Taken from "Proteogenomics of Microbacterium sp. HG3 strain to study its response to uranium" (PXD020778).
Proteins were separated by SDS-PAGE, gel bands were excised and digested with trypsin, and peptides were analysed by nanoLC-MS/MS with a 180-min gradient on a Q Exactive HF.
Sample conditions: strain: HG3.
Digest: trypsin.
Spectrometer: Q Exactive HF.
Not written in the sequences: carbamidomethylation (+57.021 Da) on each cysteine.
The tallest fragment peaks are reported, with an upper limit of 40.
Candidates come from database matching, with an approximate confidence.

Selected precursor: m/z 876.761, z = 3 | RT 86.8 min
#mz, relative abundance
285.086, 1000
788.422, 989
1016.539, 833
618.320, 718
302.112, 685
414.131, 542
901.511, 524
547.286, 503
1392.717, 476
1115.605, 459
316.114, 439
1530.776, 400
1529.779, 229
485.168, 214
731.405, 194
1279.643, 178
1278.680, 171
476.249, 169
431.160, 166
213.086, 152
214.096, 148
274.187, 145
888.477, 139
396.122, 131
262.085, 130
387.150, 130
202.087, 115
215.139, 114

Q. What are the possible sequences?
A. WDEAAGEIVQHNYVDLGIAAATER
Confidence: 99%

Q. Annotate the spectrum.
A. 302.112 [b2], 316.114 [internal-DEA], 387.150 [internal-DEAA], 431.160 [b3], 476.249 [y4], 547.286 [y5], 618.320 [y6], 731.405 [y7], 788.422 [y8], 901.511 [y9], 1016.539 [y10], 1115.605 [y11], 1278.680 [y12], 1392.717 [y13], 1529.779 [y14], 1530.776 [y14 iso1]

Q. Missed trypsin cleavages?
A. No.